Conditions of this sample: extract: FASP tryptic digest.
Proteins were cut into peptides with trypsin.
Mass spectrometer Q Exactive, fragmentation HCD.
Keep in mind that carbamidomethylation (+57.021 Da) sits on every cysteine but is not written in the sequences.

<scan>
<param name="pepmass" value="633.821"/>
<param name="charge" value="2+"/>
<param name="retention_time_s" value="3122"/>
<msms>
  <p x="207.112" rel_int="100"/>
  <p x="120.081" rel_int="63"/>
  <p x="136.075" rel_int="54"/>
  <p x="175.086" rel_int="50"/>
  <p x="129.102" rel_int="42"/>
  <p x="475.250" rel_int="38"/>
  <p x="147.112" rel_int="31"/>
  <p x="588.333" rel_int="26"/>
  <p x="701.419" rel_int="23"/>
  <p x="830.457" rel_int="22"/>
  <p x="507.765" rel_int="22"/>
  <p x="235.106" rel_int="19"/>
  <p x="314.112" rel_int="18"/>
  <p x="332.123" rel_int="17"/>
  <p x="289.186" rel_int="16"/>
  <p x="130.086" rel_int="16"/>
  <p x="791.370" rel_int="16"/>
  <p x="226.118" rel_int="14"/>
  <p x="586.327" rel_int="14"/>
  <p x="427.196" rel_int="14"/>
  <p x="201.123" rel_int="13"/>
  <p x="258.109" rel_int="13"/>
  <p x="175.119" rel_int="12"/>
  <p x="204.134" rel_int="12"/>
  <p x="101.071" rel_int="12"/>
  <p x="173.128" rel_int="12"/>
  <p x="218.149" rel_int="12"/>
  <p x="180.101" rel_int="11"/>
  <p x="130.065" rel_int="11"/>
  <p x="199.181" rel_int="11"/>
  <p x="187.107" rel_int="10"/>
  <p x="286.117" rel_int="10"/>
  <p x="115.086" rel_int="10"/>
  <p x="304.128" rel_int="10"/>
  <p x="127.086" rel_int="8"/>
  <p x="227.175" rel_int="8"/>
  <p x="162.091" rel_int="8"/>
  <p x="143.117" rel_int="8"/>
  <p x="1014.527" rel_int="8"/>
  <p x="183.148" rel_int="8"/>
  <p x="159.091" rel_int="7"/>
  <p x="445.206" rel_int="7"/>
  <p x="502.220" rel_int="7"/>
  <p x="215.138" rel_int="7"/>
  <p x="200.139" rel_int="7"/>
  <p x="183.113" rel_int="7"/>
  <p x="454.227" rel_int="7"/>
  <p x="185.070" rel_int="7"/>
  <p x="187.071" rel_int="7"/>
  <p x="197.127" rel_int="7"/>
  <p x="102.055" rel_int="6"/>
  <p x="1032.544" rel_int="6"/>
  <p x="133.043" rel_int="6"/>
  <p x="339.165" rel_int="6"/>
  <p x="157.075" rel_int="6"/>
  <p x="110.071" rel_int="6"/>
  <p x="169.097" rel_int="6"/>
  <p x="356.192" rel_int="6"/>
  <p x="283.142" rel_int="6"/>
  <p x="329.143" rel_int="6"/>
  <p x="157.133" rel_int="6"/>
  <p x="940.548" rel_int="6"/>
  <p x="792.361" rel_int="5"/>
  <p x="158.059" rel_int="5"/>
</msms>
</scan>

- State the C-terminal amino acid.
  Lysine, i.e. K.

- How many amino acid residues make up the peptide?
  The peptide is 11 residues long.

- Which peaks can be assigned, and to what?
  y1: 147.112
y2: 218.149
y3: 289.186
y5: 475.250
y6: 588.333
y7: 701.419
y8: 830.457
b2: 235.106
y1-H2O: 129.102
y1-NH3: 130.086
y2-H2O: 200.139
y2-NH3: 201.123
y9-H2O: 1014.527
y9-H2O²⁺: 507.765
a2: 207.112
int GE: 187.071
int LI-CO: 199.181
int LI: 227.175
int GEA: 258.109
int W(+15.99)E-CO: 304.128
int W(+15.99)E-H2O: 314.112
int GEAA: 329.143
int W(+15.99)E: 332.123
int W(+15.99)EL-H2O: 427.196
int W(+15.99)EL: 445.206
E immonium: 102.055
F immonium: 120.081
W immonium: 159.091

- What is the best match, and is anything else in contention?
  - SFW(+15.99)ELIGEAAK (90%)

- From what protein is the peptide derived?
  Protein S100-A14 (S100A14, Q9HCY8, Homo sapiens), residues 83 to 93.

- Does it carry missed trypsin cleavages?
  No site was missed.

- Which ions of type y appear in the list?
  y1, y2, y3, y5, y6, y7 and y8.